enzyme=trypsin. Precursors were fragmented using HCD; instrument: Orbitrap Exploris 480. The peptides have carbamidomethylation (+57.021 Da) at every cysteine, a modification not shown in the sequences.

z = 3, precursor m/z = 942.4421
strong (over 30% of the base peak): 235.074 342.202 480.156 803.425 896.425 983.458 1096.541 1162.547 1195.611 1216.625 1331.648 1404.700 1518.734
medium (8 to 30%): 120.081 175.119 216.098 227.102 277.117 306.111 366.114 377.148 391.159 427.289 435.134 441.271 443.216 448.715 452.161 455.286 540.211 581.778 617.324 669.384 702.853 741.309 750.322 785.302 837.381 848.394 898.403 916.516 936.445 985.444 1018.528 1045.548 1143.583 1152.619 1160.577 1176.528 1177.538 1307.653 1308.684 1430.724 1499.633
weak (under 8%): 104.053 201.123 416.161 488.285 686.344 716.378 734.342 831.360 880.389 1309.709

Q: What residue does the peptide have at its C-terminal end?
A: That is arginine (R).

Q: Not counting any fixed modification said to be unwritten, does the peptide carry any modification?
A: Yes; oxidation on M2.

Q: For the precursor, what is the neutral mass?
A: Subtract 1.00728 from the m/z and multiply the result by 3: 2824.304 Da.

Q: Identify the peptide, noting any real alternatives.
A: SM(ox)AAYSSALSSQDTTLVLSPNSEFFR (0.90)

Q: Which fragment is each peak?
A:
104.053,immonium M
120.081,immonium F
175.119,y(1)
235.074,b(2)
306.111,b(3)
377.148,b(4)
427.289,internal-TLVL
448.715,y(7)^2
540.211,b(5)
785.302,b(8)
880.389,b(9)-H2O
896.425,y(7)
898.403,b(9)
936.445,precursor-H2O^3
983.458,y(8)
1096.541,y(9)
1195.611,y(10)
1308.684,y(11)
1499.633,b(15)-H2O
Probable second peptide in the scan: M(ox)SMNPFDEISVEEALR (2+, m/z 942.43): b(3) 366.114, b(4) 480.156, y(4) 488.285, y(5) 617.324, y(7) 803.425, y(9) 1045.548, y(10) 1160.577, y(11) 1307.653, y(12) 1404.700, y(13) 1518.734